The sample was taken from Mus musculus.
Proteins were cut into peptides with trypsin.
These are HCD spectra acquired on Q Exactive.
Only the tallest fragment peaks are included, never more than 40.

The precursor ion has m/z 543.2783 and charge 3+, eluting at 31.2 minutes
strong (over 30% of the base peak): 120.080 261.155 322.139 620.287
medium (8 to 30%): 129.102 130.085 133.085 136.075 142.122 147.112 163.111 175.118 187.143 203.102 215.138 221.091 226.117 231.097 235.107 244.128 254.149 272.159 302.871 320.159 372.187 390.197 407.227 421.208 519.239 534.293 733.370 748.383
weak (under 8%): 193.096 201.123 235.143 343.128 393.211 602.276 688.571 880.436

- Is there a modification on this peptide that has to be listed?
  Modifications to report: none.

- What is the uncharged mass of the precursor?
  Subtract 1.00728 from the m/z and multiply the result by 3: 1626.813 Da.

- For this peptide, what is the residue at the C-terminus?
  Lysine (K).

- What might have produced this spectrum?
  ITGYVVDFLTEENK, 99%

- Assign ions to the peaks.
  120.08: imm. F
129.10: y1-H2O
130.09: y1-NH3
136.08: imm. Y
147.11: y1
187.14: a2
193.10: internal-GY-CO
203.10: internal-TE-CO
215.14: b2
221.09: internal-GY
231.10: internal-TE
244.13: y2-NH3
254.15: b3-H2O
261.16: y2
272.16: b3
320.16: internal-GYV
322.14: internal-TGY
372.19: y3-H2O
390.20: y3
421.21: internal-TGYV
519.24: y4
534.29: b5
602.28: y5-H2O
620.29: y5
733.37: y6
748.38: b7
880.44: y7

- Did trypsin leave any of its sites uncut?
  Zero missed sites.

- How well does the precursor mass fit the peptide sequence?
  With a calculated m/z of 543.2786, the error comes to -0.6 ppm.